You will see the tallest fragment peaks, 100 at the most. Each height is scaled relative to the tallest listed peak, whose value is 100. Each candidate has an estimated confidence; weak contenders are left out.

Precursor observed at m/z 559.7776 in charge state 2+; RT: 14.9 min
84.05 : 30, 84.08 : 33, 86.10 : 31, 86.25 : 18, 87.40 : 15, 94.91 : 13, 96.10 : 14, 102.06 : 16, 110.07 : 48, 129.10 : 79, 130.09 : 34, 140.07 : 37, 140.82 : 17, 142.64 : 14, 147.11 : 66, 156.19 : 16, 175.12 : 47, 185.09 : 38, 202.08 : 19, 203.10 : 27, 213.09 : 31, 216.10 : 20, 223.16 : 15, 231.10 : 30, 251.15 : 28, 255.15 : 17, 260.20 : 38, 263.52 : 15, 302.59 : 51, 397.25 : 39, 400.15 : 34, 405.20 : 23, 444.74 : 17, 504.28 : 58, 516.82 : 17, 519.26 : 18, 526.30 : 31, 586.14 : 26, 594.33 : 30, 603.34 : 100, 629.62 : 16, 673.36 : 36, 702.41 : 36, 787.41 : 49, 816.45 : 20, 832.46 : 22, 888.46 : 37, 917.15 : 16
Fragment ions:
| m/z | ion |
|---|---|
| 147.11 | y1 +K |
| 260.20 | y2 +I |
| 397.25 | y3 +H |
| 526.30 | y4 +E |
| 673.36 | y5 +F |
| 787.41 | y6 +N |
| 888.46 | y7 +T |
| 444.74 | y7^2 |
| 231.10 | b2 +ET |
| 129.10 | y1-H2O |
| 130.09 | y1-NH3 |
| 213.09 | b2-H2O |
| 102.06 | a1 |
| 203.10 | a2 |
| 84.05 | Imm-E-H2O |
| 84.08 | Imm-K-NH3 |
| 86.10 | Imm-L/I |
| 110.07 | Imm-H |
Plausible peptides:
- ETTNFEHIK - secure
Modifications: none; Molecular formula: C49H75N13O17; Theoretical neutral mass: 1117.5404 Da; Mass error: +0.2 ppm; Intensity explained: 45%; Bond coverage: 7 of 8; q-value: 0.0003; Order taken from the database: E1-T2

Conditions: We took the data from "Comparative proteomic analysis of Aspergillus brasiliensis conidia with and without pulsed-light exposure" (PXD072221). The sample material stems from Aspergillus brasiliensis CBS 101740. The protein sample was treated with trypsin for digestion. Run on Q Exactive HF.